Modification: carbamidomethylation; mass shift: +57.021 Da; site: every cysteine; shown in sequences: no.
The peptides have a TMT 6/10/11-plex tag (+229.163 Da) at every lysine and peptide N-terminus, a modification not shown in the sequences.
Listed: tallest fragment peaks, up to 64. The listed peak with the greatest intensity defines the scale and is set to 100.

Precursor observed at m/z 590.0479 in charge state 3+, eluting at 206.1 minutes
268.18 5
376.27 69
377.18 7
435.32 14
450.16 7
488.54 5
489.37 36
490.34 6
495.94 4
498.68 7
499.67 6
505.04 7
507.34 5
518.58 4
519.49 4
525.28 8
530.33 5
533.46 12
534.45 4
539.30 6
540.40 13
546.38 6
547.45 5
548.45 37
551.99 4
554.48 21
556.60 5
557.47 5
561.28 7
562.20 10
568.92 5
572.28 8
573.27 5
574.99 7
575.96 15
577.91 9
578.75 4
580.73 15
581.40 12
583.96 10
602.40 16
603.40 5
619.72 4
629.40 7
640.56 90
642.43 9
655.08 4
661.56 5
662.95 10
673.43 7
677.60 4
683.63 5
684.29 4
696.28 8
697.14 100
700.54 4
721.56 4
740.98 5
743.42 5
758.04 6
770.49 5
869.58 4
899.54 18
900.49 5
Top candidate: SLLVQEPVALLK
Chance of being right: 99%
Modifications: only the fixed ones
Formula: C77[13C]8H148N16[15N]2O21
Monoisotopic mass: 1767.1276 Da
Explained intensity: 57%
Backbone bonds with an ion: 7 of 11
Neutral mass: 1767.122 Da
Stretches of unproven order: S1-V4, P7-V8
Explained peaks:
268.18 5 unknown
376.27 69 y1
377.18 7 y1 isotope
435.32 14 y6(2+)
450.16 7 unknown
488.54 5 unknown
489.37 36 y2
490.34 6 y2 isotope
495.94 4 unknown
498.68 7 unknown
499.67 6 unknown
505.04 7 unknown
507.34 5 unknown
518.58 4 unknown
519.49 4 unknown
525.28 8 unknown
530.33 5 unknown
533.46 12 unknown
534.45 4 unknown
539.30 6 unknown
540.40 13 unknown
546.38 6 unknown
547.45 5 unknown
548.45 37 b8(2+)
551.99 4 unknown
554.48 21 unknown
556.60 5 unknown
557.47 5 unknown
561.28 7 unknown
562.20 10 unknown
568.92 5 unknown
572.28 8 unknown
573.27 5 unknown
574.99 7 unknown
575.96 15 unknown
577.91 9 unknown
578.75 4 unknown
580.73 15 unknown
581.40 12 unknown
583.96 10 b9(2+)
602.40 16 y3
603.40 5 y3 isotope
619.72 4 unknown
629.40 7 unknown
640.56 90 b10(2+)
642.43 9 b4
655.08 4 unknown
661.56 5 unknown
662.95 10 unknown
673.43 7 y4
677.60 4 unknown
683.63 5 unknown
684.29 4 unknown
696.28 8 unknown
697.14 100 b11(2+)
700.54 4 unknown
721.56 4 unknown
740.98 5 unknown
743.42 5 unknown
758.04 6 unknown
770.49 5 b5
869.58 4 y6
899.54 18 b6
900.49 5 b6 isotope

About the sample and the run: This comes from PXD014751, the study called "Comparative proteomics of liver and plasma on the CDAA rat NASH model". The material is from Rattus norvegicus. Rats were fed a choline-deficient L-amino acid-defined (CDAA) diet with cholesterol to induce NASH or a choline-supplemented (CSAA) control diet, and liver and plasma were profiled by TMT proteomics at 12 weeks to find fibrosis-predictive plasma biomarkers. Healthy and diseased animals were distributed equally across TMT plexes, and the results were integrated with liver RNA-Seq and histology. Sample conditions: strain: Han Wistar (RjHan:WI); time: 12 weeks on diet; diet: CDAA and CSAA animals mixed in one TMT plex. The digestion used trypsin. Instrument = Orbitrap Fusion Lumos; fragmentation = CID. Fragment tolerance: 0.5 m/z.